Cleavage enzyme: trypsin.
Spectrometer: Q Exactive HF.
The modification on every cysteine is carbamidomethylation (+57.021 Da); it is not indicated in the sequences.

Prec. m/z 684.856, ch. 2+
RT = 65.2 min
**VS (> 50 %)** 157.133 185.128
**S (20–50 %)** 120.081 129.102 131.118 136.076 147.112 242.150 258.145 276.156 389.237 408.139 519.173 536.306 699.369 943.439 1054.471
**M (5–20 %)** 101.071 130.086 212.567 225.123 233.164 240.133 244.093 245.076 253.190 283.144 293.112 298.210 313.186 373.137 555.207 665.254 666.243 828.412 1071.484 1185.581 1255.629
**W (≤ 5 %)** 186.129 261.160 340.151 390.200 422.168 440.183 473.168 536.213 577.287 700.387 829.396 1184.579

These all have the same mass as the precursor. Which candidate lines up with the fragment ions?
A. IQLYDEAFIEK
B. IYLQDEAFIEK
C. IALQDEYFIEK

The answer is C. Matched b and y ions per candidate: 6 for A, 5 for B and 12 for C.

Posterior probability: 0.99
Annotated peaks:
m/z 147.11: y1
m/z 276.16: y2
m/z 389.24: y3
m/z 536.31: y4
m/z 699.37: y5
m/z 828.41: y6
m/z 943.44: y7
m/z 1071.48: y8
m/z 1184.58: y9
m/z 1255.63: y10
m/z 185.13: b2
m/z 298.21: b3
m/z 129.10: y1-H2O
m/z 130.09: y1-NH3
m/z 258.15: y2-H2O
m/z 1054.47: y8-NH3
m/z 157.13: a2
m/z 233.16: int FI-CO
m/z 242.15: int LQ
m/z 244.09: int QD
m/z 245.08: int DE
m/z 261.16: int FI
m/z 293.11: int EY
m/z 313.19: int ALQ
m/z 373.14: int QDE
m/z 390.20: int FIE
m/z 408.14: int DEY
m/z 422.17: int EYF-H2O
m/z 440.18: int EYF
m/z 555.21: int DEYF
m/z 101.07: Q immonium
m/z 120.08: F immonium
m/z 136.08: Y immonium
m/z 1185.58: y9+i